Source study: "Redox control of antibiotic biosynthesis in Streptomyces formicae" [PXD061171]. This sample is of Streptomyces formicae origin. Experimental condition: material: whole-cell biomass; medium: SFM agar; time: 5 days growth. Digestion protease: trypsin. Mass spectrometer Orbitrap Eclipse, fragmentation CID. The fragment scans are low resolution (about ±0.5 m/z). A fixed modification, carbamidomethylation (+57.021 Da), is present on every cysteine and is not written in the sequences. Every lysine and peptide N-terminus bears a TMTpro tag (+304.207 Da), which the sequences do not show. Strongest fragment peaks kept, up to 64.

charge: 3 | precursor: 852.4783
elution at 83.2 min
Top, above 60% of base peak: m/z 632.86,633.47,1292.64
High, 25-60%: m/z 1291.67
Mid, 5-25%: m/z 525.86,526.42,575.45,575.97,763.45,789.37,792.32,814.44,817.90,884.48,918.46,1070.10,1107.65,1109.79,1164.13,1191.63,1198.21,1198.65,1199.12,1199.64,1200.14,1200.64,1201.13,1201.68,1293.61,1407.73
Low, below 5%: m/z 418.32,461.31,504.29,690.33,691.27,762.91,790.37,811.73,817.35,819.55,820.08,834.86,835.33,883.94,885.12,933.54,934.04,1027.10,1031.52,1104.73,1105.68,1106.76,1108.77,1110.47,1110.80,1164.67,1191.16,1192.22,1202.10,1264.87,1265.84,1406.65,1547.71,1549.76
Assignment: IKAEVDPYLEVGEITDR
Confidence: 99%
Elemental formula: C102[13C]14H189N23[15N]4O36; Monoisotopic mass: 2554.4140 Da; Explained intensity: 51%; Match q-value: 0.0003; Residues the ladder does not order: K2-A3, P7-Y8, I14-D16
Labelled peaks: [(418.32, "b1"), (461.31, "b3++"), (504.29, "y4"), (525.86, "b4++"), (575.45, "b5++"), (632.86, "b6++"), (633.47, "y5"), (690.33, "y6"), (763.45, "b8++"), (789.37, "y7"), (790.37, "y7 13C"), (817.90, "y14++"), (819.55, "b9++"), (883.94, "b10++"), (918.46, "y8"), (933.54, "b11++"), (1031.52, "y9"), (1191.63, "b16++"), (1264.87, "b6"), (1291.67, "y11"), (1406.65, "y12")]